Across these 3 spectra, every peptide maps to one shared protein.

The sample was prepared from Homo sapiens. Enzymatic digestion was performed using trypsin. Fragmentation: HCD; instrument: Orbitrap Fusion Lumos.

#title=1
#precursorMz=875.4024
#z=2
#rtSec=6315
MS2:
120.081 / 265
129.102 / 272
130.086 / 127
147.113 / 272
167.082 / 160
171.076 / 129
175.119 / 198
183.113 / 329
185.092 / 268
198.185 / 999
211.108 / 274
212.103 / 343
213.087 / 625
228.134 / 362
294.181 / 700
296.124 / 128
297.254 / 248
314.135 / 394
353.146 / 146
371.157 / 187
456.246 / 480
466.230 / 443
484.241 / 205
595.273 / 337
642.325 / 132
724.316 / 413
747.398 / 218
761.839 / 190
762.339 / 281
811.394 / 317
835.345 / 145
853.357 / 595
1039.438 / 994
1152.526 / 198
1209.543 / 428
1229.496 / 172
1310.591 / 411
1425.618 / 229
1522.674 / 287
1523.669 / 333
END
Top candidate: LNPDTGLWEEEGDFK
Conf.: near certain
Peak identities: {"1039.438": "y_8", "294.181": "y_2", "213.087": "internal PD", "853.357": "y_7", "466.230": "y_4", "1209.543": "y_10", "724.316": "y_6", "1310.591": "y_11", "314.135": "internal PDT", "228.134": "b_2", "212.103": "internal NP", "595.273": "y_5", "1523.669": "y_13 isotope", "1522.674": "y_13", "762.339": "y_13++ isotope", "211.108": "b_2-NH3", "147.113": "y_1", "129.102": "y_1-H2O", "185.092": "internal PD-CO", "120.081": "immonium F", "1425.618": "y_12", "484.241": "internal PDTGL", "1152.526": "y_9", "761.839": "y_13++", "371.157": "internal PDTG", "835.345": "y_7-H2O", "296.124": "internal PDT-H2O", "130.086": "y_1-NH3"}

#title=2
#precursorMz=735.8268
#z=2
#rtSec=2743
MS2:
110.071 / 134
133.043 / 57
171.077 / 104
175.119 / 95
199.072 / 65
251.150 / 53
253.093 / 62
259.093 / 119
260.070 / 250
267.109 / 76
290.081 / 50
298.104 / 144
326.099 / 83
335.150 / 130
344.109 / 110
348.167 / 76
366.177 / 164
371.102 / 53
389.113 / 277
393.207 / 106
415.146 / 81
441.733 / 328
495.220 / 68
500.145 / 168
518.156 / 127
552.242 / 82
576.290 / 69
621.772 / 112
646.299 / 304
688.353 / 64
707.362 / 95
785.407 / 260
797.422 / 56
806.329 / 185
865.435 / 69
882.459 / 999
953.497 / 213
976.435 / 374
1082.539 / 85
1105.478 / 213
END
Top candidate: (+27.99)-AC(+57.02)EEAPPSAAHFR
Conf.: very likely
Peak identities: {"882.459": "y_8", "441.733": "y_8++", "389.113": "b_3", "785.407": "y_7", "260.070": "b_2", "953.497": "y_9", "500.145": "b_4-H2O", "110.071": "immonium H", "518.156": "b_4", "259.093": "internal EE", "393.207": "y_7++", "175.119": "y_1", "1082.539": "y_10", "865.435": "y_8-NH3", "688.353": "y_6", "133.043": "immonium C(cam)", "371.102": "b_3-H2O", "290.081": "internal C(+57.02)E"}

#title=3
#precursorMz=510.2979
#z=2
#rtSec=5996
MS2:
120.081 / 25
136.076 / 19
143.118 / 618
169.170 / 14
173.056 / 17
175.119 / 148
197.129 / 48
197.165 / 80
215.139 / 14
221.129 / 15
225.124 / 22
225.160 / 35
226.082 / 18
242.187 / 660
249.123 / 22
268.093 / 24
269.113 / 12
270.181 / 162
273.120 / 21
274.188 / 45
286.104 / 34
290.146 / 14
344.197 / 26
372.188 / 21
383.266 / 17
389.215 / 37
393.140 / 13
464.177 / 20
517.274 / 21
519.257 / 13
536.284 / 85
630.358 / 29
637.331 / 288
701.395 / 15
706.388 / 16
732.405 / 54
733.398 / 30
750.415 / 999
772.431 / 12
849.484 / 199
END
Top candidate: (+57.02)-LVLTFVDR
Conf.: very likely
Peak identities: {"750.415": "y_6", "242.187": "a_2", "143.118": "a_1", "637.331": "y_5", "849.484": "y_7", "270.181": "b_2", "175.119": "y_1", "536.284": "y_4", "732.405": "y_6-H2O", "197.129": "internal LT-H2O", "389.215": "y_3", "120.081": "immonium F", "249.123": "internal TF", "372.188": "y_3-NH3", "273.120": "y_2-NH3", "383.266": "b_3", "221.129": "internal TF-CO", "215.139": "internal LT", "290.146": "y_2", "519.257": "y_4-NH3"}

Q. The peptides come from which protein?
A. Cartilage intermediate layer protein 1 (CILP, O75339).

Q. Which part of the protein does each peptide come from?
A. LVLTFVDR (537-544), LNPDTGLWEEEGDFK (701-715), ACEEAPPSAAHFR (901-913).

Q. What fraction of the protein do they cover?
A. 36 of 1184 residues, which is 3%.